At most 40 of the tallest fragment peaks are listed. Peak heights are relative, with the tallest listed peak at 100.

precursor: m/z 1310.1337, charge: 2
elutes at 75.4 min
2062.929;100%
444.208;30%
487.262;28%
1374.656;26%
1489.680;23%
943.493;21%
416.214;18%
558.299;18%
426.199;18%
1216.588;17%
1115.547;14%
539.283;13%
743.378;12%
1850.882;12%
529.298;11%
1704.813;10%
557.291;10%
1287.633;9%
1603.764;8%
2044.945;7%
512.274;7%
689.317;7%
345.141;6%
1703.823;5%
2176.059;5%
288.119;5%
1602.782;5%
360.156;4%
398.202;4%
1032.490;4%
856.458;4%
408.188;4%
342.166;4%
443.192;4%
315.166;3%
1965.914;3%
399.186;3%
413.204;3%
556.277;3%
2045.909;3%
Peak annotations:
288.119,b3
345.141,b4
360.156,internal PDF
416.214,a5
426.199,b5-H2O
444.208,b5
487.262,y4
529.298,a6
539.283,b6-H2O
557.291,b6
558.299,y5
689.317,internal PDFTID
743.378,y7
856.458,y8
943.493,y9
1115.547,y11
1216.588,y12
1287.633,y13
1374.656,y14
1489.680,y15
1602.782,y16
1703.823,y17
1704.813,y17+i
1850.882,y18
1965.914,y19
2044.945,b21-NH3
2176.059,y21
Call: TGEGVIPDFTIDSATGDSLGQAPQSR, very strong
Calculated mass: 2618.2460 Da
Mass error: +2.6 ppm
Matched intensity: 70%
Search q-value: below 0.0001
Species: Sordaria macrospora
Residues the ladder does not order: T1-E3, G16-D17, G20-Q21, P23-R26

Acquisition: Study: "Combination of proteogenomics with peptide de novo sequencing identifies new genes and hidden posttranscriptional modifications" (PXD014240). The sample under study is from Sordaria macrospora. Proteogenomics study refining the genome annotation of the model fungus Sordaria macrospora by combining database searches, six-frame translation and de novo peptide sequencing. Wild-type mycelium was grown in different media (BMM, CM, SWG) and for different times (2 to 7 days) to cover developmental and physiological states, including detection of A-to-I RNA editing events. Experimental condition: strain: R19027 (wild type); genotype: wild type; genome: PRJNA391581; material: mycelium; time: 7 days; medium: BMM liquid medium; method: trypsin digestion, pH 8. Cleavage enzyme: trypsin.